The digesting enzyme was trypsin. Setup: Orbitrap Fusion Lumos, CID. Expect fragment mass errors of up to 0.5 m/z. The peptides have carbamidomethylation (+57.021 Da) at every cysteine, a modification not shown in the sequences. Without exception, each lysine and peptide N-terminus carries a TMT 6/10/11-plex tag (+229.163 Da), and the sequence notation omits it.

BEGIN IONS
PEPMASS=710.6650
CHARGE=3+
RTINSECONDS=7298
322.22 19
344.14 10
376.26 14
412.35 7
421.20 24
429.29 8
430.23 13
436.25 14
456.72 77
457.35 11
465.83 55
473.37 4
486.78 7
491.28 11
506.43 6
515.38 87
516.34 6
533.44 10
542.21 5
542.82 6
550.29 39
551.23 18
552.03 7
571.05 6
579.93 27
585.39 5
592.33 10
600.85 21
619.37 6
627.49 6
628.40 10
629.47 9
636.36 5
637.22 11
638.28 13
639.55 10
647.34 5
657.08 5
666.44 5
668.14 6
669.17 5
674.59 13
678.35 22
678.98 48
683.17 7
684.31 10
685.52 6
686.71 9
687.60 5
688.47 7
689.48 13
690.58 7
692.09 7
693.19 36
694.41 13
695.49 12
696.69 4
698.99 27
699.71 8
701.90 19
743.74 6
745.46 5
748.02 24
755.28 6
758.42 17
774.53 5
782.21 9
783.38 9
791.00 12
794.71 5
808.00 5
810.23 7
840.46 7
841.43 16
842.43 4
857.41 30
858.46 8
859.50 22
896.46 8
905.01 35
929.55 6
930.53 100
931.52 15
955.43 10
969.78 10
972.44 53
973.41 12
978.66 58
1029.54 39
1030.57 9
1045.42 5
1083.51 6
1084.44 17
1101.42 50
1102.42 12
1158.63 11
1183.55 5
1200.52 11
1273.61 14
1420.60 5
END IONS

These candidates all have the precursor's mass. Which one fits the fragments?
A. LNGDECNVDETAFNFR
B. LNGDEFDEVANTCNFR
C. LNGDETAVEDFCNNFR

Choice C (LNGDETAVEDFCNNFR). Matched fragment ions of the b and y series: 7 for A, 8 for B and 22 for C.

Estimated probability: 99%
Peak annotations:
b7: 930.53
b8(2+): 515.38
b15(2+): 978.66
b7(2+): 465.83
y7: 972.44
y8: 1101.42
y4: 550.29
b8: 1029.54
b14(2+): 905.01
y6: 857.41
b9(2+): 579.93
b6: 859.50
y9(2+): 600.85
y2: 322.22
b11-H2O(2+): 701.90
b5: 758.42
y8-NH3: 1084.44
b6-H2O: 841.43
b7+i: 931.52
y3: 436.25
b10: 1273.61
y7+i: 973.41
b12(2+): 791.00
y8+i: 1102.42
b2: 457.35
b10(2+): 637.22
b9: 1158.63
y9: 1200.52
y7-NH3: 955.43
b8+i: 1030.57
y11(2+): 686.71
a2 or y6(2+): 429.29
y6+i: 858.46
y6-NH3: 840.46
y7(2+): 486.78
y8-H2O: 1083.51
b8-H2O(2+): 506.43
y10(2+): 636.36
b11: 1420.60
y9-NH3: 1183.55
y8-H2O(2+): 542.21